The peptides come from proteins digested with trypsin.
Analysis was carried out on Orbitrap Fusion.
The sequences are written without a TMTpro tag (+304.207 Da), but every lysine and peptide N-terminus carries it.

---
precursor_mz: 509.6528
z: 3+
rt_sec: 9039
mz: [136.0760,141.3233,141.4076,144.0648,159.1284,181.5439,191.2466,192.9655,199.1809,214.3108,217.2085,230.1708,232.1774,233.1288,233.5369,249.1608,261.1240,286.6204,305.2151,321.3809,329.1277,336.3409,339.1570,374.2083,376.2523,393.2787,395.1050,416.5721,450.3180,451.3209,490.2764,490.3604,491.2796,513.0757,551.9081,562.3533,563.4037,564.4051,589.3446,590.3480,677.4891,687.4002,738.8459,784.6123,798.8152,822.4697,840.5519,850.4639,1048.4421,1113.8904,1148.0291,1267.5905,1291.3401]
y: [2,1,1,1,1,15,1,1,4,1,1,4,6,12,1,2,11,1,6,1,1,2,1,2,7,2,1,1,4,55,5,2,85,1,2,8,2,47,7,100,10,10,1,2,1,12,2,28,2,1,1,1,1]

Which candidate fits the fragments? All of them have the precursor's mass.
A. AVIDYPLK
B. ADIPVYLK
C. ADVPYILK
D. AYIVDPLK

It's C: ADVPYILK. Ion types: b and y; matched: 3 for A, 4 for B, 9 for C and 3 for D.

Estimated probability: 99%
Interpreted peaks:
b3	590.3480
b2	491.2796
y1	451.3209
y2	564.4051
b5	850.4639
a5	822.4697
internal PY-CO	233.1288
internal PY	261.1240
y3	677.4891
b4	687.4002
a3	562.3533
b1	376.2523
cleaved tag	305.2151
y4	840.5519
Y immonium	136.0760
internal PYI	374.2083